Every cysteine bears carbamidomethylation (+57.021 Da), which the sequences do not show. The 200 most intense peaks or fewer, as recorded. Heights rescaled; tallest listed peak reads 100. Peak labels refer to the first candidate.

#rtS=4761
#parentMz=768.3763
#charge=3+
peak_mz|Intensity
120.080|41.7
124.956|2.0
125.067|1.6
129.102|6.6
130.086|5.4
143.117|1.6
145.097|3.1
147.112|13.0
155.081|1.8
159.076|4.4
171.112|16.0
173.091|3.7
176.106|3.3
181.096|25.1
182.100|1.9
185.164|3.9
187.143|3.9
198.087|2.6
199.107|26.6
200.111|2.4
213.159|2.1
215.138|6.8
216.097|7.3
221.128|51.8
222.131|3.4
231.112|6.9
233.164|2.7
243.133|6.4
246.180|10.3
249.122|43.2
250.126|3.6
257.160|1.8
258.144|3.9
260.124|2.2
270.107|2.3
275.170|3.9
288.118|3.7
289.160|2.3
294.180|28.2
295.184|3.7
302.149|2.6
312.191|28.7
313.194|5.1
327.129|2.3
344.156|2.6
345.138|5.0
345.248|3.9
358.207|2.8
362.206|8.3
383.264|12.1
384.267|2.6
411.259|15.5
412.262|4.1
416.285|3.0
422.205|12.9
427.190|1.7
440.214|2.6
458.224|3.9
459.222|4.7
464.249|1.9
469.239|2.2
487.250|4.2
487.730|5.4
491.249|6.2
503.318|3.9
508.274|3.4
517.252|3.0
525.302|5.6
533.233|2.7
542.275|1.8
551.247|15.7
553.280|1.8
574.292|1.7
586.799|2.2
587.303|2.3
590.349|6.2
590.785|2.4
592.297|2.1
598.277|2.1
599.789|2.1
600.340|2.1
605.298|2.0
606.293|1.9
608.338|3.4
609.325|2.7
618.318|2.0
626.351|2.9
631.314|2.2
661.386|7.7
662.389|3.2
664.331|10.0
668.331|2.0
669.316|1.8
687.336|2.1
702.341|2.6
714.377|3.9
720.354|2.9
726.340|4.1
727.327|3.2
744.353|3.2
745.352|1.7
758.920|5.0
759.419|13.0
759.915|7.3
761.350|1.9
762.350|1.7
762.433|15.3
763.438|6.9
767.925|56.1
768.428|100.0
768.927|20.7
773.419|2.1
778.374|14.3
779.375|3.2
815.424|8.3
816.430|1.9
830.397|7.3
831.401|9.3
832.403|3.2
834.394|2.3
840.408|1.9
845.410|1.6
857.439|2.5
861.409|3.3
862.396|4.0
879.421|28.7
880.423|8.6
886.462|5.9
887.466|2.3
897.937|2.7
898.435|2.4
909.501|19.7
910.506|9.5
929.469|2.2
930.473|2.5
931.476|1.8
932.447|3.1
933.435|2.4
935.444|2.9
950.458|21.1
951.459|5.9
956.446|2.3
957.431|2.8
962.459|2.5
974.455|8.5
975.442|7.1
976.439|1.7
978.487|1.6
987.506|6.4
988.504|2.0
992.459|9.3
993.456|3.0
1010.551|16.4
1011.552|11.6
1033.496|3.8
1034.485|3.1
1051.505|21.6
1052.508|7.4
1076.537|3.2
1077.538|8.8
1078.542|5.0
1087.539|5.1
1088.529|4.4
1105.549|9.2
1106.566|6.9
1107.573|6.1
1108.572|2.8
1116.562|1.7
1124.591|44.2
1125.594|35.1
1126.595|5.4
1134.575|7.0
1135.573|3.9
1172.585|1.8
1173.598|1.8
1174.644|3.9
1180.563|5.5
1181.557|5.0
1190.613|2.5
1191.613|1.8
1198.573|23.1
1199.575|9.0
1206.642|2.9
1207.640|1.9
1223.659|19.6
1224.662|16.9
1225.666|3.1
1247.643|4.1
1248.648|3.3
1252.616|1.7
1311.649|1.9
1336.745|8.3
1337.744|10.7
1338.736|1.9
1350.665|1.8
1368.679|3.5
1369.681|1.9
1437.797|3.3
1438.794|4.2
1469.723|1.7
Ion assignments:
147.112	y1
275.170	y2
422.205	y3
551.247	y4
664.331	y5
778.374	y6
879.421	y7
440.214	y7++
950.458	y8
1051.505	y9
1198.573	y10
599.789	y10++
1311.649	y11
1368.679	y12
1469.723	y13
249.122	b2
362.206	b3
491.249	b4
592.297	b5
720.354	b7
834.394	b8
935.444	b9
992.459	b10
1105.549	b11
1252.616	b12
129.102	y1-H2O
130.086	y1-NH3
257.160	y2-H2O
258.144	y2-NH3
358.207	y3-CH4SO
487.250	y4-CH4SO
533.233	y4-H2O
714.377	y6-CH4SO
761.350	y6-NH3
815.424	y7-CH4SO
861.409	y7-H2O
862.396	y7-NH3
886.462	y8-CH4SO
932.447	y8-H2O
933.435	y8-NH3
987.506	y9-CH4SO
1033.496	y9-H2O
1034.485	y9-NH3
517.252	y9-H2O++
1134.575	y10-CH4SO
1180.563	y10-H2O
590.785	y10-H2O++
1350.665	y12-H2O
897.937	y17-H2O++
962.459	y18-H2O++
231.112	b2-H2O
702.341	b7-H2O
974.455	b10-H2O
975.442	b10-NH3
1087.539	b11-H2O
1088.529	b11-NH3
221.128	a2
143.117	int GI-CO
145.097	int TA-CO
155.081	int TA-H2O
159.076	int TG
171.112	int GI
173.091	int TA
198.087	int NT-H2O
215.138	int IE-CO
216.097	int NT
243.133	int IE
270.107	int ETG-H2O
288.118	int ETG
344.156	int TGAN
458.224	int TNIE
120.080	Imm-F
222.131	a2 13C
250.126	b2 13C
762.350	y6-NH3 13C
779.375	y6 13C
816.430	y7-CH4SO 13C
880.423	y7 13C
887.466	y8-CH4SO 13C
898.435	y17-H2O++ 13C
951.459	y8 13C
976.439	b10-NH3 13C
988.504	y9-CH4SO 13C
993.456	b10 13C
1052.508	y9 13C
1135.573	y10-CH4SO 13C
1181.557	y10-H2O 13C
1199.575	y10 13C
1369.681	y12 13C
Peptide call: TFIETGANTGIFTATNIEM(ox)QK (prob. 0.99)
PTMs: oxidation on M19 | Formula: C100H159N25O35S | Error: -3.5 ppm | Taxon: Nitrososphaera viennensis

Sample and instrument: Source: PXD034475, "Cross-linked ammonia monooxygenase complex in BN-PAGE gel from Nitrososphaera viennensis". Taxon: Nitrososphaera viennensis EN76. Sample details: strain: EN76; material: membrane protein complex (ammonia monooxygenase band); treatment: DSSO cross-linking; medium: freshwater medium with ammonium chloride and pyruvate, continuous culture; extract: DDM membrane extract, BN-PAGE band 7. Protease used: trypsin. Run on Q Exactive HF, fragmented with HCD.